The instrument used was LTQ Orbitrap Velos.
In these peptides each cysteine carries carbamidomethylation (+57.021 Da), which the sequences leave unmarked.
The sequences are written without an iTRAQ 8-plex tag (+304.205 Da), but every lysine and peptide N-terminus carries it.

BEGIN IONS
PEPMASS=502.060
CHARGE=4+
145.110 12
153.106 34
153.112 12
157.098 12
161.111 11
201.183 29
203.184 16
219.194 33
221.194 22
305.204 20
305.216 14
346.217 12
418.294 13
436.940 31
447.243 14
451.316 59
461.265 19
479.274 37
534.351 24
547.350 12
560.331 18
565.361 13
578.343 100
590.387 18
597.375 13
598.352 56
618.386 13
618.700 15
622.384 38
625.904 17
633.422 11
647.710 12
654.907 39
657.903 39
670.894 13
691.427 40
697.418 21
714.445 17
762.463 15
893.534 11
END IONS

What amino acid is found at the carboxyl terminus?
Lysine (K).

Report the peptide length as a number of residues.
Peptide length = 10 residues.

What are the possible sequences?
SSVLANKVM(ox)K
Certainty: confident, 99%

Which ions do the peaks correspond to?
305.216: tag ion; 451.316: y1; 461.265: b2-H2O; 479.274: b2; 534.351: y2-CH4SO; 547.350: int. NK; 560.331: b3-H2O; 565.361: y4^2+; 578.343: b3; 590.387: y5-CH4SO^2+; 598.352: y2; 618.386: int. ANK; 622.384: y5^2+; 625.904: y6-CH4SO^2+; 633.422: y3-CH4SO; 654.907: b7^2+; 657.903: y6^2+; 691.427: b4; 697.418: y3; 714.445: y7^2+; 762.463: b5

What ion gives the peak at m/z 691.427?
Identity of m/z 691.427: b4 - the first 4 residues (SSVL), charge 1+.

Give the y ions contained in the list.
y1, y2, y3, y4, y5, y6 and y7.

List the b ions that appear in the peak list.
b2, b3, b4, b5 and b7.